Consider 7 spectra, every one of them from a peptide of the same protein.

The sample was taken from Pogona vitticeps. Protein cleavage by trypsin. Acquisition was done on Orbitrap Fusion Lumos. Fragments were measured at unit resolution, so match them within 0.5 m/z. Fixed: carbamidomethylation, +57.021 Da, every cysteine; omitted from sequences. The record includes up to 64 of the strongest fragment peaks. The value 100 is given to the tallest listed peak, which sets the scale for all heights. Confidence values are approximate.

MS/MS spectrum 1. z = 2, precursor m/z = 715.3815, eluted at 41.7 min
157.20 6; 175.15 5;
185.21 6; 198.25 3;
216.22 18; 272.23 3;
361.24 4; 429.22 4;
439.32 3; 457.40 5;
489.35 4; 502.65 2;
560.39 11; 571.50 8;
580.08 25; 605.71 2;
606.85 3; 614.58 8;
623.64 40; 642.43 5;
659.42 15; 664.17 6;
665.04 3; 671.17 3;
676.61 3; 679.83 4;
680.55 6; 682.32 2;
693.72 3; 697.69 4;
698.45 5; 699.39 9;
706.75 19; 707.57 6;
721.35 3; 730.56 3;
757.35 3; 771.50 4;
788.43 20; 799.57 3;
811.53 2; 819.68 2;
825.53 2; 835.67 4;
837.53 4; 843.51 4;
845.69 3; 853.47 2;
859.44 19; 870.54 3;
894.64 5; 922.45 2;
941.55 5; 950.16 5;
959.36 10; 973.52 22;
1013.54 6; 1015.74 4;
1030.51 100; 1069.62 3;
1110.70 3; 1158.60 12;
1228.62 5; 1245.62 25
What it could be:
#1 ALSKGNAEVAQWR	0.99
Assignments: y1 at 175.15; b2 at 185.21; b3 at 272.23; y2 at 361.24; a5 at 429.22; b5-H2O at 439.32; b5 at 457.40; y3 at 489.35; y4 at 560.39; y10^2 at 580.08; y11-H2O^2 at 614.58; y11^2 at 623.64; b7 at 642.43; y5 at 659.42; y6 at 788.43; b9-NH3 at 853.47; y7 at 859.44; b9 at 870.54; b10 at 941.55; y8 at 973.52; y9-NH3 at 1013.54; y9 at 1030.51; b11 at 1069.62; y10 at 1158.60; y11-NH3 at 1228.62; y11 at 1245.62

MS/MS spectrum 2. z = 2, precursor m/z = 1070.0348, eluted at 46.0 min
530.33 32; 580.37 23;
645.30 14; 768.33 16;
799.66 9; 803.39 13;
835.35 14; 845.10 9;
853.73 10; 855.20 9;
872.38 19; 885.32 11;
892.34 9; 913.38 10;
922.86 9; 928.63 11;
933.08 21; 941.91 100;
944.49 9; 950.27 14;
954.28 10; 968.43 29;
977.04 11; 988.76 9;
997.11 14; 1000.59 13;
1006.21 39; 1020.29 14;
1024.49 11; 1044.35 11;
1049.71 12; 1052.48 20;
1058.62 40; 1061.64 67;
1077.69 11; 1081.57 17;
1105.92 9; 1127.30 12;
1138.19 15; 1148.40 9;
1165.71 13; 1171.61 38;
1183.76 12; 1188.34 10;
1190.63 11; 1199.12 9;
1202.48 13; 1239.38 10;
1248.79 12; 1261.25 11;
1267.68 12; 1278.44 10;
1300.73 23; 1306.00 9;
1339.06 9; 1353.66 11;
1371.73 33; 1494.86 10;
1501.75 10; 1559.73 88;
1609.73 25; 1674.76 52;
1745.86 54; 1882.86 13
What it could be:
#1 KKHADGMAELGEQVDNLQR	0.99
Assignments: y4 at 530.33; b5 at 580.37; y5 at 645.30; b7 at 768.33; y7 at 872.38; y17^2 at 941.91; b9 at 968.43; y18^2 at 1006.21; y9 at 1058.62; b10 at 1081.57; y10 at 1171.61; b12 at 1267.68; y11 at 1300.73; y12-H2O at 1353.66; y12 at 1371.73; b14 at 1494.86; y14 at 1559.73; b15 at 1609.73; y15 at 1674.76; y16 at 1745.86; y17 at 1882.86

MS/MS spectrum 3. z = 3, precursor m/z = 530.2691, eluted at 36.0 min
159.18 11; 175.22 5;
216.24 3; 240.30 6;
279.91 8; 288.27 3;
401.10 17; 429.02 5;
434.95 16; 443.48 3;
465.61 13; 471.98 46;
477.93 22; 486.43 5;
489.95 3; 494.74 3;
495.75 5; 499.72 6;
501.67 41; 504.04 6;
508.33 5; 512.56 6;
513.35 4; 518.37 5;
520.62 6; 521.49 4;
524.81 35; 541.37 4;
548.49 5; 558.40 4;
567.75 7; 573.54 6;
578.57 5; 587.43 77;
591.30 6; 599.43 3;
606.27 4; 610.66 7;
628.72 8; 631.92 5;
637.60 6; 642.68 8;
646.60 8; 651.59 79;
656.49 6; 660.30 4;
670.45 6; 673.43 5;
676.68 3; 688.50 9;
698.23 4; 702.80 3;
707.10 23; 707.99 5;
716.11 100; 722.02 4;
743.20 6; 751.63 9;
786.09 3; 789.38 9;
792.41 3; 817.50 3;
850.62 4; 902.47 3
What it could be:
#1 SAEKDEEIENIRR	0.99
Assignments: b2 at 159.18; y1 at 175.22; b3 at 288.27; y6^2 at 401.10; y10^3 at 434.95; y7^2 at 465.61; y11^3 at 477.93; y12^3 at 501.67; y4 at 558.40; y9^2 at 587.43; y10^2 at 651.59; b6 at 660.30; y11-H2O^2 at 707.10; y11^2 at 716.11; y12^2 at 751.63; b7 at 789.38; b8 at 902.47

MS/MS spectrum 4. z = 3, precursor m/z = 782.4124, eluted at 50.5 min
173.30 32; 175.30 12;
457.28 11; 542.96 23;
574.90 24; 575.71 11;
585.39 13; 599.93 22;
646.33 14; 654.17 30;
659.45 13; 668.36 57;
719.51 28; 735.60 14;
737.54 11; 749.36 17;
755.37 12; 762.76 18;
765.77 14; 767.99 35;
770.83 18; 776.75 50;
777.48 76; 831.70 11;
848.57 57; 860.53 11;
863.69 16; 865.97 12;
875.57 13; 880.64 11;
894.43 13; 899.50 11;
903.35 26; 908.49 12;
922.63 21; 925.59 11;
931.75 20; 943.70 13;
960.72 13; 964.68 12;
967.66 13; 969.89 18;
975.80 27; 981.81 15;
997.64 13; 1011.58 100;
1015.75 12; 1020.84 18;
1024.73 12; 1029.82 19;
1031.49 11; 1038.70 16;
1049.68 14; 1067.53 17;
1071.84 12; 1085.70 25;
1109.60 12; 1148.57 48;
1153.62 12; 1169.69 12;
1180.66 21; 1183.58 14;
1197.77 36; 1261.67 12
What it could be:
#1 LRRDLEEATLHYESTAATLR	0.99
Assignments: y1 at 175.30; y10^2 at 574.90; y7 at 719.51; b12^2 at 749.36; precursor-H2O^3 at 776.75; y8 at 848.57; y16^2 at 903.35; b16^2 at 943.70; y17^2 at 960.72; y9 at 1011.58; b18^2 or y18-H2O^2 at 1029.82; y18^2 at 1038.70; y10 at 1148.57; b10 at 1197.77; y11 at 1261.67

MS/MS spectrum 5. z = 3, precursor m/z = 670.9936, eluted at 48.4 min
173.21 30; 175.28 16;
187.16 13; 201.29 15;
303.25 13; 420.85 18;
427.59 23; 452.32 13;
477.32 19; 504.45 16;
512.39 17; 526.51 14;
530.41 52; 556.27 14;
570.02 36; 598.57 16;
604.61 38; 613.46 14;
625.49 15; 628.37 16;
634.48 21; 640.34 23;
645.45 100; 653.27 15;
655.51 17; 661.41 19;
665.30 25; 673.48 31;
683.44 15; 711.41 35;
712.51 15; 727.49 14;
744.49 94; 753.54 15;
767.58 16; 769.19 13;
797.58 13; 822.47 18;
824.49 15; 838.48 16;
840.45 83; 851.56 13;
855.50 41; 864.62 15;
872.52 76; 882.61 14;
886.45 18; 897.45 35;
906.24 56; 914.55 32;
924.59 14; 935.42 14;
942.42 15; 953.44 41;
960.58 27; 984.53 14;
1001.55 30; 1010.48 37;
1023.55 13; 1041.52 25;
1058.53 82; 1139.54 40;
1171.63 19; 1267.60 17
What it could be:
#1 KHADGMAELGEQVDNLQR	0.99
Assignments: y1 at 175.28; y2 at 303.25; b8^2 at 420.85; b4 at 452.32; b9^2 at 477.32; y4-H2O at 512.39; y4 at 530.41; b12-H2O^2 at 625.49; y5-NH3 or y17^3 at 628.37; b12^2 at 634.48; b6 at 640.34; y5 at 645.45; precursor-H2O^3 at 665.30; b7 at 711.41; b7 iso1 at 712.51; y6 at 744.49; b8-H2O at 822.47; b8 at 840.45; y16-H2O^2 at 864.62; y7 at 872.52; y17^2 at 942.42; b9 at 953.44; y8-NH3 at 984.53; y8 at 1001.55; b10 at 1010.48; y9-NH3 at 1041.52; y9 at 1058.53; b11 at 1139.54; y10 at 1171.63; b12 at 1267.60

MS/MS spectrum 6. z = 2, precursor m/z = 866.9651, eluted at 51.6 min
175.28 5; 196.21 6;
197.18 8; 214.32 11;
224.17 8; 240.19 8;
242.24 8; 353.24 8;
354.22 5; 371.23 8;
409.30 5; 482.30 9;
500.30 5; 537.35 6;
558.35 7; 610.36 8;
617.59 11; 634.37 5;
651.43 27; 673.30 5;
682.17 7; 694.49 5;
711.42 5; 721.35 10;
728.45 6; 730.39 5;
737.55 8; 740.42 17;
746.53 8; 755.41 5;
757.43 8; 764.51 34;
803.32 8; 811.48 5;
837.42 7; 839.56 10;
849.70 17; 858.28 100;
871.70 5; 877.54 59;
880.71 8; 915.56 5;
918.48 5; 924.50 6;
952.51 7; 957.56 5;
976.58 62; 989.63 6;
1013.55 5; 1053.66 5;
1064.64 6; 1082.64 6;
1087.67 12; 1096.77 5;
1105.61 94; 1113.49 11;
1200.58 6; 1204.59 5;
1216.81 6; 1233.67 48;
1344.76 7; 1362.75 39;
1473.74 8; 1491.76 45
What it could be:
#1 QLEEKEVLINQFSR	0.99
Assignments: y1 at 175.28; a2 at 214.32; b2-H2O at 224.17; b2 at 242.24; b3-H2O at 353.24; b3 at 371.23; y3 at 409.30; b4-H2O at 482.30; b4 at 500.30; y4 at 537.35; b5-H2O at 610.36; y10^2 at 617.59; y5-NH3 at 634.37; y5 at 651.43; y12-H2O^2 at 737.55; b6-NH3 at 740.42; y12^2 at 746.53; b6 at 757.43; y6 at 764.51; b7-NH3 at 839.56; precursor-H2O^2 at 858.28; y7 at 877.54; b8-NH3 at 952.51; y8 at 976.58; b9-H2O at 1064.64; b9 at 1082.64; y9-H2O at 1087.67; y9 at 1105.61; y10 at 1233.67; y11-H2O at 1344.76; y11 at 1362.75; y12-H2O at 1473.74; y12 at 1491.76

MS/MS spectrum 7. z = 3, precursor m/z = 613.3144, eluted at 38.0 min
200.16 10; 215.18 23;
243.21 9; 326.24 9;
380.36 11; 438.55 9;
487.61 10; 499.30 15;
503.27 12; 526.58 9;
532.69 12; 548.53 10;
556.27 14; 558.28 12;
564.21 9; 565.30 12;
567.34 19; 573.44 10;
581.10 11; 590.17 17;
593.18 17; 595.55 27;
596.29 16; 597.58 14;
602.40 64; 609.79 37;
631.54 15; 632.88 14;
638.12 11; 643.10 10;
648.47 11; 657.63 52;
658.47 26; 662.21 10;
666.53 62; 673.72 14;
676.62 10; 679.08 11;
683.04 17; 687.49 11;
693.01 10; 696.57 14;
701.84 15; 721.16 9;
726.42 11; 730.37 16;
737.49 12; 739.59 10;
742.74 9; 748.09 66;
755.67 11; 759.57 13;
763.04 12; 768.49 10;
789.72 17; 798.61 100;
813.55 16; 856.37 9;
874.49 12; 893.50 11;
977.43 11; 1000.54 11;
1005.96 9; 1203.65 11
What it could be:
#1 ELTYQAEEDKKNLTR	0.99
Assignments: a2 at 215.18; b2 at 243.21; b3-H2O at 326.24; y6^2 at 380.36; y4 at 503.27; y10^2 at 602.40; y5 at 631.54; y11-H2O^2 at 657.63; y11^2 at 666.53; y12^2 at 748.09; y6 at 759.57; y13^2 at 798.61; y7 at 874.49; y10 at 1203.65

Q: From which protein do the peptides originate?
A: Myosin-15 isoform X1 (MYH15, A0ABM5FX89).